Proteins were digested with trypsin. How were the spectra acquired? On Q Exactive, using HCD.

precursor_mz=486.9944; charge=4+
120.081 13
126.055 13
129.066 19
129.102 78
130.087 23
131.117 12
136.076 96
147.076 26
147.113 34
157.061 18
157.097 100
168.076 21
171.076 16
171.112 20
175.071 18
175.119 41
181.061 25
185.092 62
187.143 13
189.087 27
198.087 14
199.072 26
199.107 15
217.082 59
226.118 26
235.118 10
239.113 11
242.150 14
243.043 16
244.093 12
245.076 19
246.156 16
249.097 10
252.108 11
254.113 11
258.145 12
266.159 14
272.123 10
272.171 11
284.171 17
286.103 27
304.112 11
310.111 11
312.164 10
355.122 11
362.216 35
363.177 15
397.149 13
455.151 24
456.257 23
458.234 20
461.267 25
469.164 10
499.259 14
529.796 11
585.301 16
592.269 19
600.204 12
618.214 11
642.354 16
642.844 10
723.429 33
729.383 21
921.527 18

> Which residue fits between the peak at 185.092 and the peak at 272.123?
Gap of 87.031 observed, consistent with residue mass 87.032 for serine (S).

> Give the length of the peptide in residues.
Residues: 18.

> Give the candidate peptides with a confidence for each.
SPSSESSPQHPTPPTRPR
Estimated probability: 0.99

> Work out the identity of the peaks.
157.097 -> a2 | 175.119 -> y1 | 185.092 -> b2 | 254.113 -> b3-H2O | 272.123 -> b3 | 272.171 -> y2 | 286.103 -> SSE-H2O internal | 304.112 -> SSE internal | 362.216 -> y6^2+ | 363.177 -> PQH internal | 461.267 -> y8^2+ | 529.796 -> y9^2+ | 642.354 -> y11^2+ | 723.429 -> y6 | 729.383 -> y13^2+ | 921.527 -> y8